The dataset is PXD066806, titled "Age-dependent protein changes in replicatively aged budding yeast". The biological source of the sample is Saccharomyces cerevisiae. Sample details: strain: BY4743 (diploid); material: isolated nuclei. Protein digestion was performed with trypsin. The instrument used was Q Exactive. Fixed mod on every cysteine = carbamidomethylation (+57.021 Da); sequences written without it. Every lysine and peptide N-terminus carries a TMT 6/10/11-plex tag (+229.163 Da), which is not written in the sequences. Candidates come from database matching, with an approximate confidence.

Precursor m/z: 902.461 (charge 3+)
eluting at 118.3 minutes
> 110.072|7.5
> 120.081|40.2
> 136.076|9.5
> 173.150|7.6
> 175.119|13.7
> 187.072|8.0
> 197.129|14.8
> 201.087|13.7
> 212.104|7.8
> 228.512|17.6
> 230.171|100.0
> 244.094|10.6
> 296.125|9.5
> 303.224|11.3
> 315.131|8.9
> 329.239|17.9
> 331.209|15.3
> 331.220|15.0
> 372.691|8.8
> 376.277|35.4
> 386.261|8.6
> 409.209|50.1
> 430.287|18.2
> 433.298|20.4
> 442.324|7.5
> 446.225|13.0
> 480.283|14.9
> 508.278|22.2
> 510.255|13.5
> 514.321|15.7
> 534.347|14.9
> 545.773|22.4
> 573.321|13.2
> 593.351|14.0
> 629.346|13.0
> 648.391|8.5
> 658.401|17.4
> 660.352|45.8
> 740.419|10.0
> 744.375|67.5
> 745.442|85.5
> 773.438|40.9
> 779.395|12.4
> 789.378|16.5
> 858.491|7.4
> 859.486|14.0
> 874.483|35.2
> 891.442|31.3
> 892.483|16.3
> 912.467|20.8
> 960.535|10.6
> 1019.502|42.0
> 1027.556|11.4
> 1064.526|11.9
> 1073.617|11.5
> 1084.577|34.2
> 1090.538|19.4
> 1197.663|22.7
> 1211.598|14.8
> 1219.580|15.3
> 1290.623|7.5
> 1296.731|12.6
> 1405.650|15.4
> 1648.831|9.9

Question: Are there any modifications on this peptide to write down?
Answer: No.

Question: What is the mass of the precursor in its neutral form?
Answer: M = (m/z − 1.00728) × 3 = 2704.361 Da.

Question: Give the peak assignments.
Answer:
  376.28 y1
  433.30 y2
  534.35 y3
  648.39 y4
  745.44 y5
  859.49 y6
  960.54 y7
  1073.62 y8
  386.26 b2
  514.32 b3
  629.35 b4
  744.38 b5
  891.44 b6
  1019.50 b7
  1090.54 b8
  1219.58 b9
  1290.62 b10
  1405.65 b11
  315.13 ADQ internal
  120.08 imm(F)
  230.17 whole tag

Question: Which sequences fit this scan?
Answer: {"GVQDDFQAEADQVLTNPNTGK": "99%"}